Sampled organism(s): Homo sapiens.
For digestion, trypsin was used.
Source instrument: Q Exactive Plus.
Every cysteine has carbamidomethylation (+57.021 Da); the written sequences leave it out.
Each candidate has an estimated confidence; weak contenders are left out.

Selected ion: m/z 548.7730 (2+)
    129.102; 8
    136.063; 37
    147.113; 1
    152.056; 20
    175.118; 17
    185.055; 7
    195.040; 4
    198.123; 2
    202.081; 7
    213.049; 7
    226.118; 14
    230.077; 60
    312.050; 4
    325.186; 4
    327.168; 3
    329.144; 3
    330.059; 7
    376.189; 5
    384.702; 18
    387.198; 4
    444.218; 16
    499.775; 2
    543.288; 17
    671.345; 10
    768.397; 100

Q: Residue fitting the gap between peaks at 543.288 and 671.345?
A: With a residue mass of 128.059, glutamine (Q) matches the gap of 128.057.

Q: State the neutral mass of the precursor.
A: 1095.531 Da, from (m/z − 1.00728) × 2.

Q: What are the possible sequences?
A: DNVPQVGPDR, high

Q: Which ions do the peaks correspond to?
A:
175.118  y1
387.198  y3
444.218  y4
543.288  y5
671.345  y6
768.397  y7
384.702  y7 2+
230.077  b2
329.144  b3
327.168  y6-H2O 2+
376.189  y7-NH3 2+
213.049  b2-NH3
202.081  a2
198.123  internal PQ-CO
226.118  internal PQ
325.186  internal VPQ

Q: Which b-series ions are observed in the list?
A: b2 and b3.